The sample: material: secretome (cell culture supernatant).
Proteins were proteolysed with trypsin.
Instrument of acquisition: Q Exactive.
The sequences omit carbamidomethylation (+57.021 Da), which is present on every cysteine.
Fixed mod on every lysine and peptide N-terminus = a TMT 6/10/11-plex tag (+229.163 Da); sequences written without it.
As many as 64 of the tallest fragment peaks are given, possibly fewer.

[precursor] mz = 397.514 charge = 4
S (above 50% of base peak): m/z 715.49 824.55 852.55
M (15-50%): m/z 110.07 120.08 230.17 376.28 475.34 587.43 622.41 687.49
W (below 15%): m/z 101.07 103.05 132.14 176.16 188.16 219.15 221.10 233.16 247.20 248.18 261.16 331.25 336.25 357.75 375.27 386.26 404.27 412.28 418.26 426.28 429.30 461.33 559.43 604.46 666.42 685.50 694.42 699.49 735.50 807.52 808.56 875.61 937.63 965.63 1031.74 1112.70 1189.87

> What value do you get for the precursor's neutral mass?
1586.027 Da, from (m/z − 1.00728) × 4.

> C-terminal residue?
Lysine, written K.

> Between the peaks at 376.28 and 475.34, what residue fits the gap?
Observed difference: 99.06. Matching residue: valine (V). Residue mass: 99.07.

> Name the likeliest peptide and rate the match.
KQHLFVK
ID confidence: 99%

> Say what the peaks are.
immonium Q 101.07 | immonium H 110.07 | immonium F 120.08 | whole tag 230.17 | internal LF-28 233.16 | internal LF 261.16 | y1 376.28 | b3-17^2 418.26 | y2 475.34 | a1 559.43 | b1 587.43 | y3 622.41 | a2 687.49 | b2 715.49 | y4 735.50 | a3 824.55 | b3 852.55 | a4 937.63 | b4 965.63 | b5 1112.70

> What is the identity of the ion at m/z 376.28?
m/z 376.28 = y1; the last residue (K), charge 1+.

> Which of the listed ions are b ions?
b1, b2, b3, b4 and b5.

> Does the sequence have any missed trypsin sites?
The number of missed sites is 1: after K1.

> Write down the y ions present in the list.
y1, y2, y3 and y4.